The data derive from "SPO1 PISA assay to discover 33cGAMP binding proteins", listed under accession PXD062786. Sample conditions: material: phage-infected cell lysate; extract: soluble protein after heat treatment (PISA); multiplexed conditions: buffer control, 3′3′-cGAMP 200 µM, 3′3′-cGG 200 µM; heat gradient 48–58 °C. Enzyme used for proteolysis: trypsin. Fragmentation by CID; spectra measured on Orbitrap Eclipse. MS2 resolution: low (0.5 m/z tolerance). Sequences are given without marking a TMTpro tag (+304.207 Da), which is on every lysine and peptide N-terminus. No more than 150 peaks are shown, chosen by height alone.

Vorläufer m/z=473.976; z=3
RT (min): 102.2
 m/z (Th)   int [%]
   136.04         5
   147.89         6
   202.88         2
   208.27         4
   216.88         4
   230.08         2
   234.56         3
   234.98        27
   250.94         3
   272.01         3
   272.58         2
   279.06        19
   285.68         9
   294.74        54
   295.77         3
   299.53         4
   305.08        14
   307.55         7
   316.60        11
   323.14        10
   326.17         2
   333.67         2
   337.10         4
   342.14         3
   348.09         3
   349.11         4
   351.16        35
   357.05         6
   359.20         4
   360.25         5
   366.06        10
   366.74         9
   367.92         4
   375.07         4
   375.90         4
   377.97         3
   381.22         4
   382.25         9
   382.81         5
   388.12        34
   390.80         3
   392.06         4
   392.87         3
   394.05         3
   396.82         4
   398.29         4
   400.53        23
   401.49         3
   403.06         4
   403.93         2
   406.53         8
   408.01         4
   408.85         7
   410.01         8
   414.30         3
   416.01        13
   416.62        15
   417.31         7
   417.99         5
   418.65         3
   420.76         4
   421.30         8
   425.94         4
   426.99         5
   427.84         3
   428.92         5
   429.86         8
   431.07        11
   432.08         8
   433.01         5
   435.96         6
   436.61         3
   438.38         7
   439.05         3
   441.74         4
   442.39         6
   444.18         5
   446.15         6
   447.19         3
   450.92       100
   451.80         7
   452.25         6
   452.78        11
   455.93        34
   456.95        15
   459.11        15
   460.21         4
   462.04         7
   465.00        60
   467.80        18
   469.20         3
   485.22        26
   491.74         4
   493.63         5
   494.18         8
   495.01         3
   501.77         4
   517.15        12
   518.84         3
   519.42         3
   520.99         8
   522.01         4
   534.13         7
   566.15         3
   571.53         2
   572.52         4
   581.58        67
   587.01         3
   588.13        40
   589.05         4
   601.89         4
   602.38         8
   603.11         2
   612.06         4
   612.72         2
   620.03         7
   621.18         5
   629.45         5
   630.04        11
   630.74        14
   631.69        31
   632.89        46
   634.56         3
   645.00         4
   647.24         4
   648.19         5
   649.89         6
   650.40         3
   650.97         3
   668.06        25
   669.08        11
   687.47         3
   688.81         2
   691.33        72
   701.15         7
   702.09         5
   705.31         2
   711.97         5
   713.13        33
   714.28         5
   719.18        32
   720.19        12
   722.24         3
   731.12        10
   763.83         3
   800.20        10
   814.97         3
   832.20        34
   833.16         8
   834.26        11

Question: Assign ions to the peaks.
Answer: 588.13 is y2 +HK | 294.74 is y2++ | 800.20 is y4 +VL | 400.53 is y4++ | 719.18 is b4 | 832.20 is b5 +L | 416.62 is b5++ | 485.22 is b6++ +H | 351.16 is b4-H2O++ or y3++ | 450.92 is y1 or y5++ | 467.80 is prec-H2O+++ | 589.05 is y2 isotope | 720.19 is b4 isotope | 833.16 is b5 isotope

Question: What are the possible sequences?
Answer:
1. ITTVLHK | fairly high, 90%

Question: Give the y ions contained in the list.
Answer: y2 and y4.

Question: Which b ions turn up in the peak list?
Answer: b4, b5 and b6.

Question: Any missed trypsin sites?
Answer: Count: 0.

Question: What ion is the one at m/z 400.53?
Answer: Ion y4++ is the peak at m/z 400.53: the last 4 residues (VLHK), charge 2+.